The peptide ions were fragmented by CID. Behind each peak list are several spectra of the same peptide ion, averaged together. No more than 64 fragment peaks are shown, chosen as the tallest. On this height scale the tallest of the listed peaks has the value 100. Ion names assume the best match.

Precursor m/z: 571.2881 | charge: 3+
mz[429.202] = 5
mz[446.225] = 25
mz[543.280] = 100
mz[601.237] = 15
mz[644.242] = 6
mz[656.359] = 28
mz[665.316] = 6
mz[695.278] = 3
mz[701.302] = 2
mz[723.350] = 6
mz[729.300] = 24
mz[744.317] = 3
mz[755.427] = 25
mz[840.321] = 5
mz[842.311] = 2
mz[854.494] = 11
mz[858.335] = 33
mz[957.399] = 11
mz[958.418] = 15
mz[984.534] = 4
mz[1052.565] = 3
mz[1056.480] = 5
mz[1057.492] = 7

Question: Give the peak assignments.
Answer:
446.225,y4
543.280,y5 +P
656.359,y6 +L
755.427,y7 +V
854.494,y8 +V
601.237,b5
729.300,b6 +Q
858.335,b7 +E
957.399,b8 +V
1056.480,b9 +V
429.202,y4-17
840.321,b7-18
701.302,a6
1057.492,b9 M+1

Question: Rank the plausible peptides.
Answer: DVEQEQEVVLPN[+0.9840]GVR - secure, 99%

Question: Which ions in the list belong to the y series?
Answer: y4, y5, y6, y7 and y8.

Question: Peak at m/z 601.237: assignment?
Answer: The signal at m/z 601.237 corresponds to b5, namely the first 5 residues (DVEQE), charge 1+.